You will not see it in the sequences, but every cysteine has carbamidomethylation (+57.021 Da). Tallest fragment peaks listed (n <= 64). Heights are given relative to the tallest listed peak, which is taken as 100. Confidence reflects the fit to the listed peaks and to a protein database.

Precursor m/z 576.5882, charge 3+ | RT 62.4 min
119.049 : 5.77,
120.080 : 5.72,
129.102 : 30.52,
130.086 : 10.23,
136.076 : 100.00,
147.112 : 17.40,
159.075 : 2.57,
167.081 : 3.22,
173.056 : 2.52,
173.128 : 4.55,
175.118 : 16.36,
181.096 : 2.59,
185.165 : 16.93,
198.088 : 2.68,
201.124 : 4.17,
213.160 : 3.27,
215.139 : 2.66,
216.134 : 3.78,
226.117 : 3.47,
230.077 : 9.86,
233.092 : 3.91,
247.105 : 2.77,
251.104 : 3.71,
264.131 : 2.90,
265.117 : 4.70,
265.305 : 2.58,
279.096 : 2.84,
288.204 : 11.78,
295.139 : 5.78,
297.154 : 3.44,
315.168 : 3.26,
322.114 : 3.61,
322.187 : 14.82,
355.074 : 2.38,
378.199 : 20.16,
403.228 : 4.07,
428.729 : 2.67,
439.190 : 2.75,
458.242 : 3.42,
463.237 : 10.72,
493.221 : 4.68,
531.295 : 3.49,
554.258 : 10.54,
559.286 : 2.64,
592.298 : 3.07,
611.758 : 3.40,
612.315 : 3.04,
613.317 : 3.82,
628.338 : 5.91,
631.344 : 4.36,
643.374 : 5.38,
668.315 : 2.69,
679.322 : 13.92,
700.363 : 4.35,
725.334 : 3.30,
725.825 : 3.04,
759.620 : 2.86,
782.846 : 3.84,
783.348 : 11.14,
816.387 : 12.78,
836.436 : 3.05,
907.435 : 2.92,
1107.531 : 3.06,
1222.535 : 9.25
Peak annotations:
120.080,imm F
129.102,y1-H2O
130.086,y1-NH3
136.076,imm Y
147.112,y1
173.056,internal DG
216.134,y2-H2O
230.077,internal DGG
251.104,a2
279.096,b2
378.199,y4
439.190,internal HSVD
493.221,y5
554.258,y11++
592.298,y6
668.315,y13++
679.322,y7
725.334,y15++
782.846,y16++
816.387,y8
1222.535,y12
Ranked matches:
1. YDGGLDSGFHSVDSGSK, 0.99
Elemental formula: C73H106N20O29
Calculated mass: 1726.7435 Da
Bonds covered: 11 of 16

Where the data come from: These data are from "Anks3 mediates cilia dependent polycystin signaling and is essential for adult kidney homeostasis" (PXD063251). Biological source: Mus musculus. Conditions of this sample: strain: Pkd1 flox/flox; Pax8rtTA; TetOCre; material: primary kidney cell culture; extract: anti-Anks3 immunoprecipitate, 75 kDa gel band. Enzymatic digestion was performed using trypsin. Instrument | Q Exactive Plus.